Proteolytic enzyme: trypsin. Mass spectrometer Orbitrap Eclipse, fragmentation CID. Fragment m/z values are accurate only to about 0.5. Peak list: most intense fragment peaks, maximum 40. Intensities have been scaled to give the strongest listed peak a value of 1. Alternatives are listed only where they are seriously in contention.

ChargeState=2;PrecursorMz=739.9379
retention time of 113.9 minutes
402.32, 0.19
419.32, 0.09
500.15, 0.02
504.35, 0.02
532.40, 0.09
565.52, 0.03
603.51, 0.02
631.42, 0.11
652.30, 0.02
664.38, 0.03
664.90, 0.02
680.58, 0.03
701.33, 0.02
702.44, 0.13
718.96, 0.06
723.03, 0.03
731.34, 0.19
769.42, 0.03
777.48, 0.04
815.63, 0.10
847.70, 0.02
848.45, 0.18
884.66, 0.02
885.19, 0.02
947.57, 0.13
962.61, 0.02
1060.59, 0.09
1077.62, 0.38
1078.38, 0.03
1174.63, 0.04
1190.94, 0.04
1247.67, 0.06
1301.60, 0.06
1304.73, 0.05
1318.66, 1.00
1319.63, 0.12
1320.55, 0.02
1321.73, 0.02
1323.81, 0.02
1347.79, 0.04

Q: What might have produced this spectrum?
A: [TMTpro]-NLVAIFDINR (prob. 0.99)

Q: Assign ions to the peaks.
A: y3 402.32 | b1 419.32 | a2 504.35 | b2 532.40 | a3 603.51 | b3 631.42 | y5 664.38 | b4 702.44 | y6 777.48 | b5 815.63 | y7 848.45 | y8 947.57 | b6 962.61 | y9 or b7-NH3 1060.59 | b7 1077.62 | b8 1190.94 | b9 1304.73

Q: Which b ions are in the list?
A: b1, b2, b3, b4, b5, b6, b7, b8 and b9.

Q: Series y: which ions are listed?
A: y3, y5, y6, y7 and y8.

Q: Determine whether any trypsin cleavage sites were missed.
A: It has none.